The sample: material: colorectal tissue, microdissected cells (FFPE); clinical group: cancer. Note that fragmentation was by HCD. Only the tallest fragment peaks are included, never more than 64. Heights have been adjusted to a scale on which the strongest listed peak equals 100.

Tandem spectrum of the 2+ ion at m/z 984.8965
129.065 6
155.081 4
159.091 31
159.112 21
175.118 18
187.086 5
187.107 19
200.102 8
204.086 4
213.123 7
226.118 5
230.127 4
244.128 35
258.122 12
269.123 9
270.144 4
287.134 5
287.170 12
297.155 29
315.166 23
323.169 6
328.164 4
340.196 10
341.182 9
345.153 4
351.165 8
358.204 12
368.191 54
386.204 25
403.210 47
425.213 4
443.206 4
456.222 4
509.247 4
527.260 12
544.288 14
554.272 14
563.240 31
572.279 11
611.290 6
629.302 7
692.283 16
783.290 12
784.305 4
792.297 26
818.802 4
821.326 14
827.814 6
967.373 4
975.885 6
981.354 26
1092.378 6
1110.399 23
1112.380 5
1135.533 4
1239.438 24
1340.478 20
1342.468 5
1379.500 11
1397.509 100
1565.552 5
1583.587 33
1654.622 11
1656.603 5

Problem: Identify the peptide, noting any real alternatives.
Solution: SVGAAWGTEEC(+57.02)EEC(+57.02)PMR (99%)

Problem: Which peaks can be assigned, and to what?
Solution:
1397.51: y11
368.19: b5-H2O
403.21: y3
244.13: b3
1583.59: y12
563.24: y4
159.09: Imm-W
297.16: b4-H2O
981.35: y7
792.30: y12²⁺
386.20: b5
1239.44: y9
315.17: b4
1110.40: y8
159.11: a2
1340.48: y10
187.11: b2
175.12: y1
692.28: y5
821.33: y6
554.27: b6-H2O
544.29: a6
287.17: a4
258.12: int AW
783.29: y12-H2O²⁺
358.20: a5
1654.62: y13
1379.50: y11-H2O
572.28: b6
200.10: int GAA
629.30: b7
827.81: y13²⁺
129.07: int GA
611.29: b7-H2O
1092.38: y8-H2O
975.89: precursor-H2O²⁺
226.12: b3-H2O
818.80: y13-H2O²⁺
345.15: int WGT
230.13: int AW-CO

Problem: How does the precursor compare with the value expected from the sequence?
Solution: The deviation from the calculated m/z of 984.8979 is -1.4 ppm.

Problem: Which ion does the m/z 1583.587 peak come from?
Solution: The annotation at m/z 1583.587 is y12, which stands for the last 12 residues (WGTEECEECPMR), charge 1+.

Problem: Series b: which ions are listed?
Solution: b2, b3, b4, b5, b6 and b7.

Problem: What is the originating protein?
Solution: Fibrillin-1 (FBN1, P35555), residues 983 to 999.